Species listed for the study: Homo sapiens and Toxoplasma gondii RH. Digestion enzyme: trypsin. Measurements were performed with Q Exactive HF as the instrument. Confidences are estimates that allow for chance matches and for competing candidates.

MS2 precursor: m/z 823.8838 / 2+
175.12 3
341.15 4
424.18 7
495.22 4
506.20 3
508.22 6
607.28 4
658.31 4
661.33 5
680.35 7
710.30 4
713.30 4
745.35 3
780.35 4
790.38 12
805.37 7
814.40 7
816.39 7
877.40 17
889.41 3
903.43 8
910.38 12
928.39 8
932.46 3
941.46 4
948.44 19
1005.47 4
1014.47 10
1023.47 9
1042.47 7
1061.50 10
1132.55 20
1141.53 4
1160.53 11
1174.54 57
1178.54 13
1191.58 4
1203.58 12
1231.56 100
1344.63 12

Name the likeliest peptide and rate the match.
SSQIGPEASEAEAASGR (0.99)

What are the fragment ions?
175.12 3 y(1)
341.15 4 unassigned
424.18 7 unassigned
495.22 4 unassigned
506.20 3 unassigned
508.22 6 unassigned
607.28 4 y(13)-18^2
658.31 4 unassigned
661.33 5 y(7)
680.35 7 unassigned
710.30 4 unassigned
713.30 4 unassigned
745.35 3 unassigned
780.35 4 unassigned
790.38 12 unassigned
805.37 7 unassigned
814.40 7 unassigned
816.39 7 unassigned
877.40 17 y(9)
889.41 3 unassigned
903.43 8 unassigned
910.38 12 unassigned
928.39 8 unassigned
932.46 3 unassigned
941.46 4 unassigned
948.44 19 y(10)
1005.47 4 unassigned
1014.47 10 unassigned
1023.47 9 unassigned
1042.47 7 unassigned
1061.50 10 unassigned
1132.55 20 unassigned
1141.53 4 unassigned
1160.53 11 unassigned
1174.54 57 y(12)
1178.54 13 unassigned
1191.58 4 unassigned
1203.58 12 unassigned
1231.56 100 y(13)
1344.63 12 y(14)

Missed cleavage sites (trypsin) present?
The peptide contains none.

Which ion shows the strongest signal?
That's y(13) at m/z 1231.56, in other words the last 13 residues (GPEASEAEAASGR), charge 1+.